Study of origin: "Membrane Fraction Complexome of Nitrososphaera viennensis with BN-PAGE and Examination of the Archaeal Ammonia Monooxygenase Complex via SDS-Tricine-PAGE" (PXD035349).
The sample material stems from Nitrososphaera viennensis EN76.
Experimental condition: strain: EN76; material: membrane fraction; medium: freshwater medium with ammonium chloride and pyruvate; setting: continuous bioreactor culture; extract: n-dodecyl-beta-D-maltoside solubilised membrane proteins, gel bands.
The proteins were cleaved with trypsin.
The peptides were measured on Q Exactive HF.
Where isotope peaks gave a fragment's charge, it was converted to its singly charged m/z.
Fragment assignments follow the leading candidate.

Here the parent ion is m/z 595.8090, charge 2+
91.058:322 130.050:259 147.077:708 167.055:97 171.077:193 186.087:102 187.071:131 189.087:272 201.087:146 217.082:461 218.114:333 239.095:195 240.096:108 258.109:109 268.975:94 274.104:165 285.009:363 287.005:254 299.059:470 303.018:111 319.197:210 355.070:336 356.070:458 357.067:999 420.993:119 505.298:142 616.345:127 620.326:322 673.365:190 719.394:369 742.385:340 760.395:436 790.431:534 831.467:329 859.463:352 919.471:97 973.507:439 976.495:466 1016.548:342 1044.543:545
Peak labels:
| m/z | ion |
|---|---|
| 147.077 | y1 |
| 1044.543 | b11 |
| 973.507 | b10 |
| 760.395 | b8 |
| 859.463 | b9 |
| 1016.548 | a11 |
| 742.385 | b8-H2O |
| 218.114 | y2 |
| 831.467 | a9 |
| 130.050 | y1-NH3 |
| 673.365 | b7 |
| 201.087 | y2-NH3 |
| 616.345 | b6 |
Candidate peptides:
* RGTTSLGSVNAQ - 99%
Modifications: none; Precursor error: -1.4 ppm; Explained intensity: 38%; Bonds covered: 6 of 11; Source protein: Uncharacterized protein (NVIE_016740, A0A060HS03); Position in protein: 88-99; Organism: Nitrososphaera viennensis; Precursor neutral mass: 1189.603 Da; Peptide ends: one end was not made by the enzyme; Order taken from the database: R1-L6